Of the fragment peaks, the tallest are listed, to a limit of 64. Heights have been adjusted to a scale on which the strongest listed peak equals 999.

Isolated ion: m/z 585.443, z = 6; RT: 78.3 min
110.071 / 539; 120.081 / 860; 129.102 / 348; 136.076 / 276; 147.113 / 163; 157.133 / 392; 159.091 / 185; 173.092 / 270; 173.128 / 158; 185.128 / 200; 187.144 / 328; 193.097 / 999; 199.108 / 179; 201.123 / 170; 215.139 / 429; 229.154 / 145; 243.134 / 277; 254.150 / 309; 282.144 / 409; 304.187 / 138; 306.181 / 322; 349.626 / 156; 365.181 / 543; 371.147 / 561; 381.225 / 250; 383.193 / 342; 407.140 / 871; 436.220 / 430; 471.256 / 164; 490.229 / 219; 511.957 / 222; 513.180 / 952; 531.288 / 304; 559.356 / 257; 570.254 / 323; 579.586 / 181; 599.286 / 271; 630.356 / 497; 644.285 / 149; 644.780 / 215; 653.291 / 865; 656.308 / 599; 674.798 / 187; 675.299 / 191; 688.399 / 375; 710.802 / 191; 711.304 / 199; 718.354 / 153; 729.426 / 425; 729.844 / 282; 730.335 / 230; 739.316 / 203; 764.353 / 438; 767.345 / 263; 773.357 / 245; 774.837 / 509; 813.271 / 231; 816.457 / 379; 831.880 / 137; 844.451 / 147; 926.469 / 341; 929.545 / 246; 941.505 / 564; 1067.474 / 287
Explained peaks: imm(F) (120.081) | b11^2+ (656.308) | imm(H) (110.071) | y15^2+ (774.837) | b13-H2O^2+ (764.353) | y1-H2O (129.102) | y10 (1067.474) | b12^2+ (729.844) | b10^2+ (599.286) | y3 (381.225) | b13^2+ (773.357) | y14^2+ (739.316) | y13^2+ isotope (675.299) | y13^2+ (674.798) | y1 (147.113) | b6 (718.354)
Peptide call: FRTPSELHNDNFSLSTIAEGSHPNDDSSAPHK, 0.90
Modifications: none | Monoisotopic mass: 3506.6087 Da | Matched intensity: 25% | Bonds covered: 11 of 31 | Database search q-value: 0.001 | Protein match: Chondroitin sulfate proteoglycan 5 (CSPG5, Q0VCM1) | Organism: Bos taurus | Measured neutral mass: 3506.614 Da | Order not shown by the fragments: F1-E6, L7-D10, L14-I17, G20-H22, P23-A29, P30-H31

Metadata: This sample is of Bos taurus origin. Conditions of this sample: material: rod outer segment membranes. Proteolysis was carried out with trypsin. Acquired on Orbitrap Exploris 480 with HCD.